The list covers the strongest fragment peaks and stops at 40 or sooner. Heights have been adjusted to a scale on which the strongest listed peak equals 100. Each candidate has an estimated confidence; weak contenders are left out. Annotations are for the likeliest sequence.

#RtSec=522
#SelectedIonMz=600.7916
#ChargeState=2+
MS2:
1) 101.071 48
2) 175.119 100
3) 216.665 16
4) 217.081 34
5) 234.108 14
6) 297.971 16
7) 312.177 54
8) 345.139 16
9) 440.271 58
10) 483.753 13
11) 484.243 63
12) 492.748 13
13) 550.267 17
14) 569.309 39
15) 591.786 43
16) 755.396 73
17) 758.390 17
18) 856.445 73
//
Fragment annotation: y_1 +R 175.119; y_2 +H 312.177; y_3 +K 440.271; y_4 +E 569.309; y_5 +W 755.396; y_6 +T 856.445; y_7++ +Q 492.748; y_8++ +D 550.267; b_2 +TD 217.081; b_3 +Q 345.139; y_7-H2O++ 483.753; y_7-NH3++ 484.243; precursor-H2O++ 591.786; Q immonium 101.071
Candidate sequences:
* TDQTWEKHR (prob. 0.99)
Calculated mass: 1199.5683 Da
Matched intensity: 91%
Cleavages seen: 8 of 8
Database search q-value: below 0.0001
Source protein: Amidohydrolase-related domain-containing protein (FRAAL3131, Q0RL30)
Residues: 275-283
Protein's organism: Frankia alni
Measured neutral mass: 1199.569 Da
Order taken from the database: none

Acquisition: Source organism: Frankia alni ACN14a. Recorded for this sample: strain: ACN14a. Protease: trypsin. Run on Q Exactive.